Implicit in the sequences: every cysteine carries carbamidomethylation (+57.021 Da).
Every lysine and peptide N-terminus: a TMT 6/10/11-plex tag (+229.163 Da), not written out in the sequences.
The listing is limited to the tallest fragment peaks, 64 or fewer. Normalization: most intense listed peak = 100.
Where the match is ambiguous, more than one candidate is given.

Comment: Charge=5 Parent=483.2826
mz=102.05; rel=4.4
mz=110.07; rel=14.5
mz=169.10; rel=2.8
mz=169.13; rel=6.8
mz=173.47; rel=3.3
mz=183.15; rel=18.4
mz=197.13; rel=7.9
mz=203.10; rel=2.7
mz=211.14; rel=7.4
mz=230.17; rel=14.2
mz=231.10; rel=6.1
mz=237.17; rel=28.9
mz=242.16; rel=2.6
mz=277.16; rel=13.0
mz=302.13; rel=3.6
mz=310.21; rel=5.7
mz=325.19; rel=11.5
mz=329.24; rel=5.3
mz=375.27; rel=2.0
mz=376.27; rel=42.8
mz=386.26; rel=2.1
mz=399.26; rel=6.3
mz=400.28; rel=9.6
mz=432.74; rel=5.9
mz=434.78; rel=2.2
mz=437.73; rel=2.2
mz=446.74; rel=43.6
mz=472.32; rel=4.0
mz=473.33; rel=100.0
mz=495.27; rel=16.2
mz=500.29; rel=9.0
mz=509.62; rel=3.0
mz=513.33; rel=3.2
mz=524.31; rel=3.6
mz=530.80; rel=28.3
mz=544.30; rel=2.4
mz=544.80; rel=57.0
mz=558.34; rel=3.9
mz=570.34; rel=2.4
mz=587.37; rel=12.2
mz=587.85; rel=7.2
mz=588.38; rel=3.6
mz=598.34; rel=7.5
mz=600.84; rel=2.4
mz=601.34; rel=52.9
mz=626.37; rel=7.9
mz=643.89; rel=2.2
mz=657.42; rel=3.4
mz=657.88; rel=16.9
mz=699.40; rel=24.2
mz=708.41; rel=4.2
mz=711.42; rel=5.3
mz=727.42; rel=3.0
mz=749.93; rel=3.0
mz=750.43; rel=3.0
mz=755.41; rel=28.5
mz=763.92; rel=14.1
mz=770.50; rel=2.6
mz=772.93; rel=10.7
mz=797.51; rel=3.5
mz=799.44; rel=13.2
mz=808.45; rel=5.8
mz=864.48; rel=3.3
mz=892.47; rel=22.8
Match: VAPEEHPVLLTEAPINPK [99%]
Modifications: only the fixed ones
Molecular formula: C105[13C]8H184N24[15N]2O31
Calculated monoisotopic mass: 2411.3830 Da
Mass error: -2.6 ppm
Source protein: Actin (CTHT_0062070, G0SE15)
Taxon: Chaetomium thermophilum
Neutral mass: 2411.377 Da
Peak annotations:
473.33 → y2
544.80 → b8++
601.34 → b9++
446.74 → b6++
376.27 → y1
237.17 → y2++
755.41 → b5
699.40 → b11-H2O++
892.47 → b6
183.15 → int. PI-CO
657.88 → b10++
495.27 → b7++
110.07 → H immonium
230.17 → cleaved tag
763.92 → b12-H2O++
799.44 → b13-H2O++
587.37 → y3
325.19 → int. PIN
772.93 → b12++
400.28 → b2
197.13 → int. PV
626.37 → b4
211.14 → int. PI
169.13 → int. PV-CO
399.26 → y5++
231.10 → int. TE
808.45 → b13++
310.21 → int. PVL
329.24 → b1
102.05 → E immonium
708.41 → b11++
302.13 → int. TEA
797.51 → y5
864.48 → a6
727.42 → a5
169.10 → int. AP
203.10 → int. TE-CO
570.34 → y3-NH3
434.78 → y6++
437.73 → b6-H2O++

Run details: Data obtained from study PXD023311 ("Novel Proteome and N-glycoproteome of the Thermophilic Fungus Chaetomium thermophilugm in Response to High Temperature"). The sample was prepared from Thermochaetoides thermophila. The sample: strain: CGMCC 3.17990; material: mycelium; medium: CCM medium; time: 3 days growth; temperature: 30, 50 and 55 °C mixed in one TMT set; fraction: 16. Protein digestion was performed with trypsin. Acquisition details: instrument Q Exactive Plus, fragmentation HCD.